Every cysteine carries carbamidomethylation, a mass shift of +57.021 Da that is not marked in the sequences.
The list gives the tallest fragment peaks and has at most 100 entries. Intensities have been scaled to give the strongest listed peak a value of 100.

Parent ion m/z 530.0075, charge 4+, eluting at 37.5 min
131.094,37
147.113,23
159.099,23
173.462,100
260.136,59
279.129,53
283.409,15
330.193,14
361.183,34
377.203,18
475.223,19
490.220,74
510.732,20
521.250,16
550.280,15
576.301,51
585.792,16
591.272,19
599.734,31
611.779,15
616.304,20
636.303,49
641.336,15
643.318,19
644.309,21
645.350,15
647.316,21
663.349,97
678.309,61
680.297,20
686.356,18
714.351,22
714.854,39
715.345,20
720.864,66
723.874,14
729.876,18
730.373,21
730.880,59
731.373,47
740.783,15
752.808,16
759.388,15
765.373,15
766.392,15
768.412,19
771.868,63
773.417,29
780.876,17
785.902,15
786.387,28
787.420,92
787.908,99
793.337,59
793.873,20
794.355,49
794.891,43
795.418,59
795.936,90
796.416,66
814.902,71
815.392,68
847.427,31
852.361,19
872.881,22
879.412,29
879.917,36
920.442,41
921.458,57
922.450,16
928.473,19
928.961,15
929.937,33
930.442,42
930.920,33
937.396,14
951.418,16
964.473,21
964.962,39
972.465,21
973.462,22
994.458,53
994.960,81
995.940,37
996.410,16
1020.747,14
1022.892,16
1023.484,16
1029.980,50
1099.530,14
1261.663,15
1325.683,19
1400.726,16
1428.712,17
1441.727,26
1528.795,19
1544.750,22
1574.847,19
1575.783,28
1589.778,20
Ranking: {"SSSLPSDRGPPARDSTETEK": "99%"}
Mods: none | Elemental formula: C85H141N27O36 | Explained intensity: 42% | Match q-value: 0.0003 | Protein match: DENN domain-containing protein 4C (Dennd4c, A6H8H2) | Neutral mass: 2116.001 Da | Residues the ladder does not order: L4-P5, G9-P11
Fragment annotation:
663.349 c13^2
994.960 c19^2 13C
490.220 z4
814.902 c16^2
815.392 z15^2
720.864 c14^2
771.868 z14^2
678.309 z6
260.136 z2
793.337 z7
279.129 c3
994.458 c19^2
576.301 c6
636.303 z12^2
930.442 c18^2 13C
920.442 z17^2
714.854 z13^2 13C
131.094 z1
879.917 c17^2 13C
361.183 z3
929.937 c18^2
847.427 c8
879.412 c17^2
147.113 y1
714.351 z13^2
510.732 z9^2
475.223 z8^2
1325.683 c13
591.272 z5
377.203 y3
1428.712 z13+1

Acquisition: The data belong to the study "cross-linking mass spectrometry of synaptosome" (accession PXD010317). The sample was prepared from Mus musculus. Recorded for this sample: run type: fraction series; strain: C57BL/6; material: hippocampus; extract: synaptosome fraction; treatment: DSSO cross-linking; fraction: SCX fraction 17. The protease here was trypsin. Acquired on LTQ Orbitrap Elite with ETD.